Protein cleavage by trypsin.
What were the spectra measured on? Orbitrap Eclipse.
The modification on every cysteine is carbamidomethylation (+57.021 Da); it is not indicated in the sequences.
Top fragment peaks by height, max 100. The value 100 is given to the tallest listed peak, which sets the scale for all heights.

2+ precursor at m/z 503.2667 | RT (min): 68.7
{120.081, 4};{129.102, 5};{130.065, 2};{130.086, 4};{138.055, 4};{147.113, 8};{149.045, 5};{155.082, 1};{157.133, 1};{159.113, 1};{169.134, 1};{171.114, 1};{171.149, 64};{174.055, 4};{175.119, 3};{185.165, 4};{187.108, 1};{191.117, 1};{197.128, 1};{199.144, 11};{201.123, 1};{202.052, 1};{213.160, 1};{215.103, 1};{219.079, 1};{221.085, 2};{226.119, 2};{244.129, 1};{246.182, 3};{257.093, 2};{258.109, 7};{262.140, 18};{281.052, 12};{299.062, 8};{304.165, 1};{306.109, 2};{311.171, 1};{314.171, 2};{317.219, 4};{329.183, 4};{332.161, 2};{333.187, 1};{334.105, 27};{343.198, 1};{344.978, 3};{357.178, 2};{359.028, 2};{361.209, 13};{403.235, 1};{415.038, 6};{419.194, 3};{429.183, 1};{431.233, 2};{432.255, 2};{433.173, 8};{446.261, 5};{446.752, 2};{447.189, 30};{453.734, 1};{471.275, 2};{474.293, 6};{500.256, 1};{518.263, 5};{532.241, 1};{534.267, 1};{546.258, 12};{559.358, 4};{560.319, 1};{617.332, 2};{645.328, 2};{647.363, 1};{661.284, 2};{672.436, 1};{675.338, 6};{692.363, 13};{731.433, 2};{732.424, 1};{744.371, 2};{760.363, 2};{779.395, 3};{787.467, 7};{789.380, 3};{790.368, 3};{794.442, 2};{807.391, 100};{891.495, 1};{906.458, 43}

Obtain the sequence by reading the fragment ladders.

The precursor's neutral mass is 1004.519 Da, given m/z 503.2667 and charge 2+.

Beginning at water plus a proton (19.018), read the y ions from the C-terminus:
y1 147.113: +128.095 = K
y2 262.140: +115.027 = D
y3 361.209: +99.069 = V
y4 474.293: +113.084 = L/I
y ion 692.363: +218.070 = a gap, perhaps A + M(+15.99), or M + S
y ion 807.391: +115.028 = D
y ion 906.458: +99.067 = V
Last y ion to whole peptide (MH+): 99.07 = V

b series from the N-terminal end, starting value H+ (1.007):
b2 199.144: +198.137 = a gap consistent with V + V
b3 314.171: +115.027 = D
b ion 532.241: +218.070 = a gap, perhaps A + M(+15.99), or M + S
b ion 645.328: +113.087 = L/I
Remaining mass between the last b ion and MH+ - H2O: 342.19 = a gap, perhaps R + W

Partial sequence: VVD(218.070 Da)LVDK. Read L as L or I.

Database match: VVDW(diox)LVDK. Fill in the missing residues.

218.070: W(diox), 218.069 by calculation
Its calculated mass is 1004.518 Da, and the precursor gives 1004.519.

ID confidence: highly likely
Marked peaks:
y1 +K: 147.113
y2 +D: 262.140
y3 +V: 361.209
y4 +L: 474.293
y5 +W(diox): 692.363
y6 +D: 807.391
y7 +V: 906.458
y7 2+: 453.734
b2 +VV: 199.144
b3 +D: 314.171
b4 +W(diox): 532.241
b5 +L: 645.328
y1-H2O: 129.102
y1-NH3: 130.086
y2-H2O: 244.129
y3-H2O: 343.198
y5-NH3: 675.338
y6-H2O: 789.380
y6-NH3: 790.368
a2: 171.149
a5: 617.332
int LV-CO: 185.165
int VD-CO: 187.108
int LV: 213.160
int VD: 215.103
int W(diox)L-CO: 304.165
int DW(diox)-CO: 306.109
int W(diox)L: 332.161
int DW(diox): 334.105
int W(diox)LV: 431.233
int VDW(diox): 433.173
int DW(diox)L: 447.189
int VDW(diox)L: 546.258